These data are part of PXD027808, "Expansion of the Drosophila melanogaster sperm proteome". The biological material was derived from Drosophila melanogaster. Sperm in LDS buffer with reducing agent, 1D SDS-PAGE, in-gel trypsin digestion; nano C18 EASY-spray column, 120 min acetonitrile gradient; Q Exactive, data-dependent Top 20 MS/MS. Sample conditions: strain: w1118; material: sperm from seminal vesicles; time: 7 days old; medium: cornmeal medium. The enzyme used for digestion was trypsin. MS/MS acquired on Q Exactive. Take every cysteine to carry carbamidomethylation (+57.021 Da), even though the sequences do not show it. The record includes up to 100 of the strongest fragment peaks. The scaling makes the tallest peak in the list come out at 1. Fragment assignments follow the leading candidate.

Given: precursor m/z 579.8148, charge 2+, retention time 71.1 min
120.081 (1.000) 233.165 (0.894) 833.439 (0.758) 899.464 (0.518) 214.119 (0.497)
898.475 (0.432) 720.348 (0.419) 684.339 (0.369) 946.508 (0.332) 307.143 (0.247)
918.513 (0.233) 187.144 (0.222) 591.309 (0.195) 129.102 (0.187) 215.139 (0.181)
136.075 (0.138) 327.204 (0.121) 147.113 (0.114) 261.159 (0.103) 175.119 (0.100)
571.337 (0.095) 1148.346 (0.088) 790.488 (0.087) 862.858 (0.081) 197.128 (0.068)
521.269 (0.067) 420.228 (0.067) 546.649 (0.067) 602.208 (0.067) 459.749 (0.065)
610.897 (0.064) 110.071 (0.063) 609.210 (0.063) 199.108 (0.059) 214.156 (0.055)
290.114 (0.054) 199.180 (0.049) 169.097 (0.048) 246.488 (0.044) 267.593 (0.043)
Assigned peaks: {"imm F": 120.081, "y1-18": 129.102, "imm Y": 136.075, "y1": 147.113, "internal-IT-28": 187.144, "internal-IT-18": 197.128, "internal-IT": 215.139, "a2": 233.165, "b2": 261.159, "y2-17": 290.114, "y2": 307.143, "y3": 420.228, "y4": 521.269, "y5": 684.339, "y7": 898.475}
Peptide call: FITLYTLCK
Confidence: confident, 99%
Formula: C55H87N11O14S | Calculated monoisotopic mass: 1157.6155 Da | Bond coverage: 6 of 8 | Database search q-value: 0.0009 | Precursor neutral mass: 1157.615 Da | Order not fixed by the main ion series: F1-I2, T3-L4